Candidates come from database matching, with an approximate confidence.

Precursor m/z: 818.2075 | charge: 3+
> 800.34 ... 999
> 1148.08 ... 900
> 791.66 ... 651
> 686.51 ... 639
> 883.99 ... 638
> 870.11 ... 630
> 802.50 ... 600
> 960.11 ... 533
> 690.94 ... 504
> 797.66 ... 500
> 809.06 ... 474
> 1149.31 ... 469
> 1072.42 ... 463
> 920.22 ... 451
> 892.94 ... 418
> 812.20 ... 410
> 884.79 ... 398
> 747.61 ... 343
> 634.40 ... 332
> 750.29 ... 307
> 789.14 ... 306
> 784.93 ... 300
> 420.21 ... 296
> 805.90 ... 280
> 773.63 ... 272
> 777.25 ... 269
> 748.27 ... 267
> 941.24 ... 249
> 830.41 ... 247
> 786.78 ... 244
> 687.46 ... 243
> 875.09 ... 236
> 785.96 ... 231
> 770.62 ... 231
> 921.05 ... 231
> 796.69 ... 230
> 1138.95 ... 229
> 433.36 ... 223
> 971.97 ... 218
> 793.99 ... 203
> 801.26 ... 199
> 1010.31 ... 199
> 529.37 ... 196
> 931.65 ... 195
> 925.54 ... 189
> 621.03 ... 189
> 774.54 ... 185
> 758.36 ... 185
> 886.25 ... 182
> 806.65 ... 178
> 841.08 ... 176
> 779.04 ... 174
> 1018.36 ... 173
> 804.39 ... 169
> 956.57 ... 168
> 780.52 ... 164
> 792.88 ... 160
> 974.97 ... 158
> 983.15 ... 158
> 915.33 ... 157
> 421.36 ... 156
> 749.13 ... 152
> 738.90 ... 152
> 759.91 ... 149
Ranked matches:
1) [TMT6plex]-LK[TMT6plex]K[TMT6plex]PILLEGSPGVGK[TMT6plex] (very strong)
PTMs: a TMT 6/10/11-plex tag on the N-terminus, a TMT 6/10/11-plex tag on K2, a TMT 6/10/11-plex tag on K3 and a TMT 6/10/11-plex tag on K15
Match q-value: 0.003
Protein match: Midasin (MDN1, Q9NU22)
Taxon: Homo sapiens
Precursor neutral mass: 2451.601 Da
Explained peaks:
- 686.51: y5
- 883.99: b10^2
- 812.20: b8^2
- 747.61: b7^2
- 773.63: y6
- 830.41: y7
- 687.46: y5 iso1
- 433.36: y2

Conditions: Species sampled: Homo sapiens. Digest: trypsin. Acquired on Orbitrap Fusion with CID. MS2 resolution: low (0.5 m/z tolerance).